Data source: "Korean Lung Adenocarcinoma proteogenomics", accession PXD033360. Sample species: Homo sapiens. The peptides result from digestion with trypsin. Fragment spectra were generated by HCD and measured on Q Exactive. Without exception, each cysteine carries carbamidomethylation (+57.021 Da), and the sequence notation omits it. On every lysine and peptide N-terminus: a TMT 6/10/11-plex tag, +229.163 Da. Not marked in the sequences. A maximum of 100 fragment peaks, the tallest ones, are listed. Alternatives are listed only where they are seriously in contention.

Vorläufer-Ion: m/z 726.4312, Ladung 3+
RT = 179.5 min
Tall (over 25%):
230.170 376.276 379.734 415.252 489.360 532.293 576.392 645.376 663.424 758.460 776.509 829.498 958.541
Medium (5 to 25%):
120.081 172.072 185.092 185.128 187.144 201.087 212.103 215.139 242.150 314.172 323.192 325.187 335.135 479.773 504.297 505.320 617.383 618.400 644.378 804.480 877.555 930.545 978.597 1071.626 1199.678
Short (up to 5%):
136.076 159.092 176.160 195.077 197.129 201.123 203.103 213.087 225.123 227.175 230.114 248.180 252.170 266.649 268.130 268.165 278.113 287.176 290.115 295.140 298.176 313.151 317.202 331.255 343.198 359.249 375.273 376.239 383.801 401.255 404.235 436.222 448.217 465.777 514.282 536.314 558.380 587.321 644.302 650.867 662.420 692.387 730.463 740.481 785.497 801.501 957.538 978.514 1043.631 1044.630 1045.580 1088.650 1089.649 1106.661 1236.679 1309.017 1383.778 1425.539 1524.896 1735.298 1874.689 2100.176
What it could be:
  SSQIIAELQTTISSLK, near certain, 99%
Calculated mass: 2176.2720 Da | Explained intensity: 78% | Bond coverage: 15 of 15 | Protein: Centrosomal protein of 112 kDa (CEP112, Q8N8E3) | Organism: Homo sapiens | Residues the ladder does not order: none
Labelled peaks: 185.09 (internal-TT-H2O), 185.13 (internal-IA), 187.14 (internal-TI-CO), 197.13 (internal-TI-H2O), 201.09 (internal-AE), 201.12 (internal-IS), 203.10 (internal-TT), 212.10 (internal-QT-H2O), 215.14 (internal-TI), 227.18 (internal-II), 230.11 (internal-QT), 230.17 (cleaved tag), 242.15 (internal-QI), 314.17 (internal-IAE), 317.20 (b1), 325.19 (internal-LQT-H2O), 343.20 (internal-LQT), 359.25 (y1-NH3), 376.24 (a2), 376.28 (y1), 404.24 (b2), 489.36 (y2), 504.30 (a3), 514.28 (b3-H2O), 532.29 (b3), 558.38 (y3-H2O), 576.39 (y3), 617.38 (a4), 645.38 (b4), 663.42 (y4), 730.46 (a5), 758.46 (b5), 776.51 (y5), 801.50 (a6), 829.50 (b6), 877.56 (y6), 930.55 (a7), 958.54 (b7), 978.60 (y7), 1043.63 (a8), 1044.63 (a8 iso1), 1071.63 (b8), 1088.65 (y8-H2O), 1106.66 (y8), 1199.68 (b9), 1383.78 (b11-H2O)